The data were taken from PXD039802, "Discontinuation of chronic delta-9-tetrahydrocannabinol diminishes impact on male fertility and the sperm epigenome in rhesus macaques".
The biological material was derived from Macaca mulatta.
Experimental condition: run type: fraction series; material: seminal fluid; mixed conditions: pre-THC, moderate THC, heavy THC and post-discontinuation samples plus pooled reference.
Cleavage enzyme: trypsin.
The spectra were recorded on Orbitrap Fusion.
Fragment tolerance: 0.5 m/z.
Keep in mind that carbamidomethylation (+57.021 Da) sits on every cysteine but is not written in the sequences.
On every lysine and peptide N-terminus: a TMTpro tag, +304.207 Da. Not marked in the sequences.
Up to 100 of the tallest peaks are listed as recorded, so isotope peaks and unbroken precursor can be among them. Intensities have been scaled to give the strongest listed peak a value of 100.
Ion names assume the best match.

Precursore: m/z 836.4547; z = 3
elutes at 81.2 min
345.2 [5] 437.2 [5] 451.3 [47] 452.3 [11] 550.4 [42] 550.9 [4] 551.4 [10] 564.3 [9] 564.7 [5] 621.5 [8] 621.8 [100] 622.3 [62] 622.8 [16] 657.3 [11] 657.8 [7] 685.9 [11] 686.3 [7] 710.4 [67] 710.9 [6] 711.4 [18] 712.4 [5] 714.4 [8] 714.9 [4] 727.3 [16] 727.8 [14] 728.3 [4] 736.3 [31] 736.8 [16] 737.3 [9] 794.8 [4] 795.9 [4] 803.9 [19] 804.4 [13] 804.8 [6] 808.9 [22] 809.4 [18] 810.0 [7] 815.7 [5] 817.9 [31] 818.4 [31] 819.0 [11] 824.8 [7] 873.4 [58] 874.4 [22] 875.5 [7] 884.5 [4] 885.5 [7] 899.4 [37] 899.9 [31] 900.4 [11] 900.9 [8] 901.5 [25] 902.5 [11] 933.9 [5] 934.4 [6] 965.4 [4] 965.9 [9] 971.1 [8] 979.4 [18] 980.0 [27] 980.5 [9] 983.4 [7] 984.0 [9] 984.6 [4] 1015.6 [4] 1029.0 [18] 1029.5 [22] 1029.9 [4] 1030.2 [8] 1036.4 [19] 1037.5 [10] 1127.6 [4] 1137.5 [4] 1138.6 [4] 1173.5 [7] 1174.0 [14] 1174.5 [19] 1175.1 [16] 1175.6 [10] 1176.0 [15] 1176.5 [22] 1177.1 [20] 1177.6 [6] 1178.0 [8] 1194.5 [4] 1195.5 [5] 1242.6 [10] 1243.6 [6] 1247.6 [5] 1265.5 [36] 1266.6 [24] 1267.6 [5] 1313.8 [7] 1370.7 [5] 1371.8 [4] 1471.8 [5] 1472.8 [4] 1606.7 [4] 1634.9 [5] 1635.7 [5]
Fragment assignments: 345.2 is b3++, 437.2 is y4++, 451.3 is y1, 452.3 is y1 M+1, 550.4 is y2, 564.3 is b7++, 621.8 is b8++, 657.3 is b9++, 685.9 is b10++, 710.4 is y3, 727.3 is b11-H2O++, 736.3 is b11++, 794.8 is y11-H2O++, 803.9 is y11++, 808.9 is b12-H2O++, 818.4 is b12++, 873.4 is y4, 874.4 is y4 M+1, 884.5 is b5-NH3, 899.4 is b13++, 901.5 is b5, 902.5 is b5 M+1, 980.0 is b14++, 1029.5 is b15++, 1036.4 is y5, 1037.5 is y5 M+1, 1127.6 is b7, 1137.5 is y6, 1138.6 is y6 M+1, 1176.5 is y7-H2O, 1194.5 is y7, 1242.6 is b8, 1243.6 is b8 M+1, 1247.6 is y8-H2O, 1265.5 is y8, 1266.6 is y8 M+1, 1313.8 is b9, 1370.7 is b10, 1371.8 is b10 M+1, 1471.8 is b11, 1472.8 is b11 M+1, 1606.7 is y11, 1634.9 is b12, 1635.7 is b12 M+1
Candidate: IRDVLPEDAGTYYCVK
Chance of being right: 0.99
Next best: nothing close
Modified residues: only the fixed ones
Calculated monoisotopic mass: 2506.3387 Da
Matched intensity: 58%
Bond coverage: 11 of 15
Organism: Macaca mulatta
Precursor neutral mass: 2506.342 Da
Residues the ladder does not order: I1-D3, V4-L5, P6-E7